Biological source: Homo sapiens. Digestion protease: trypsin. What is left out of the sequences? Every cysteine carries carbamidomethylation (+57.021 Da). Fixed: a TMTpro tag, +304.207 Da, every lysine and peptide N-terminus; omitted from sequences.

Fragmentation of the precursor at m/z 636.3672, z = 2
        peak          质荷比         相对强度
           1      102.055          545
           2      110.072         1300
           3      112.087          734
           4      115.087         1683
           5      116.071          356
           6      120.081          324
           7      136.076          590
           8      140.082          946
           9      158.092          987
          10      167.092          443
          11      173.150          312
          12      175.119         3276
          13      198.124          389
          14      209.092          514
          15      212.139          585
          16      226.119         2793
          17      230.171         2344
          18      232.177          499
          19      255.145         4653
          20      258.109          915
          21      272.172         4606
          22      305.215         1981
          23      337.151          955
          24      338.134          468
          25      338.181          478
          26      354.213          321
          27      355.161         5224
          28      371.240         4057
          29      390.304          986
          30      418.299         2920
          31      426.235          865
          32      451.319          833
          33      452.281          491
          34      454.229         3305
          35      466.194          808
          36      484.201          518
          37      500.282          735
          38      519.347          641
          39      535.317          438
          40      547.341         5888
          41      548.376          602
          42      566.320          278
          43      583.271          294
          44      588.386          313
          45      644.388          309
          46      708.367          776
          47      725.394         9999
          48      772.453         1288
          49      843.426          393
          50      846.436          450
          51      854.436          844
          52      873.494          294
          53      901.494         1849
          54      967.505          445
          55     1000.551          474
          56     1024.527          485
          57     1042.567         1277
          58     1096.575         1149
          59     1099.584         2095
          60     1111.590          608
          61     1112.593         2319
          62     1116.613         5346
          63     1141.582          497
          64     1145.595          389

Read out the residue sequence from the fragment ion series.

The 2+ precursor at m/z 636.3672 corresponds to a neutral mass of 1270.720 Da.

Reading from the C-terminal end, the y series starts at water plus a proton (19.018):
y1 175.119: +156.101 = R
y2 272.172: +97.053 = P
y3 371.240: +99.068 = V
y4 500.282: +129.042 = E
y6 725.394: +225.112 = possibly P + Q
y7 854.436: +129.042 = E
From the last y ion to the whole peptide (MH+): 417.29 = L/I with the terminal +304.21

b series, read from the N-terminus, beginning at a proton (1.007):
b1 418.299: +417.292 = L/I with the terminal +304.21
b2 547.341: +129.042 = E
b3 644.388: +97.047 = P
b4 772.453: +128.065 = Q
b5 901.494: +129.041 = E
The gap from the last b ion to the whole peptide (MH+, less water) is 352.22, which corresponds to residues not identified by this step

LEPQEVPR matches; calculated mass 1270.721 Da. The masses do not tell L from I, so that choice is not read from the ladders.

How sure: 0.99
Peak labels:
- imm E, 102.055
- imm R-17, 112.087
- y1-17, 158.092
- y1, 175.119
- PQ-28 internal, 198.124
- PQ internal, 226.119
- y2-17, 255.145
- QE internal, 258.109
- y2, 272.172
- whole tag, 305.215
- EPQ-18 internal, 337.151
- y3-17, 354.213
- EPQ internal, 355.161
- y3, 371.240
- a1, 390.304
- b1, 418.299
- PQEV internal, 454.229
- EPQE internal, 484.201
- y4, 500.282
- a2, 519.347
- b2, 547.341
- b3, 644.388
- y6-17, 708.367
- y6, 725.394
- b4, 772.453
- y7, 854.436
- a5, 873.494
- b5, 901.494